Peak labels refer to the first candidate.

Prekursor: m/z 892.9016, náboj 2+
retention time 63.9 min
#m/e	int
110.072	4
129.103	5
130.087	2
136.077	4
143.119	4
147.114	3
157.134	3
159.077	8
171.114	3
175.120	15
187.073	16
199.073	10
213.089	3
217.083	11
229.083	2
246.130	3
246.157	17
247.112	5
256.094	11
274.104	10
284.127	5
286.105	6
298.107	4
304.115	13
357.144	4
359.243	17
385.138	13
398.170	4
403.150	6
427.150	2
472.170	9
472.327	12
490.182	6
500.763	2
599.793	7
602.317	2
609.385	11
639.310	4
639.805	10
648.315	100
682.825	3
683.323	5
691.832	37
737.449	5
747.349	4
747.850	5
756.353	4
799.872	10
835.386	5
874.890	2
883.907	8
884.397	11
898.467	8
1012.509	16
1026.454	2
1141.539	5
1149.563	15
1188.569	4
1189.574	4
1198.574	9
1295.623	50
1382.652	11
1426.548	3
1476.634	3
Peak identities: y1 (175.12); y2 (246.16); y3 (359.24); y4 (472.33); y5 (609.39); y7 (898.47); y8 (1012.51); y9 (1141.54); y10 (1198.57); y10(2+) (599.79); y11 (1295.62); y11(2+) (648.32); y12 (1382.65); y12(2+) (691.83); y13(2+) (756.35); y14(2+) (799.87); y15(2+) (835.39); b2 (187.07); b3 (274.10); b4 (403.15); b5 (490.18); b13 (1426.55); y11-H2O(2+) (639.31); y11-NH3(2+) (639.81); y12-H2O(2+) (682.83); y12-NH3(2+) (683.32); y13-H2O(2+) (747.35); y13-NH3(2+) (747.85); b3-H2O (256.09); b4-H2O (385.14); b5-H2O (472.17); a2 (159.08); precursor-H2O(2+) (883.91); precursor-NH3(2+) (884.40); internal SE-H2O (199.07); internal SE (217.08); internal PGE (284.13); internal SES-H2O (286.11); internal SES (304.12); internal PGEN (398.17); Imm-H (110.07)
Leading candidate: DASESPGENC[Carbamidomethyl]Q[Deamidated]HLLAR
Confidence in the match: 75%
Alternative assignments: DASESPGEN[Deamidated]C[Carbamidomethyl]QHLLAR (confidence 20%)
Protein match: Tetratricopeptide repeat protein 38 (TTC38, Q5R3I4)
Residues: 358-373
Taxon: Homo sapiens

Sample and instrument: Sampled organism(s): Homo sapiens. Sample conditions: method: Q Exactive, LC-MS/MS. The digesting enzyme was trypsin. Spectra were acquired by HCD fragmentation.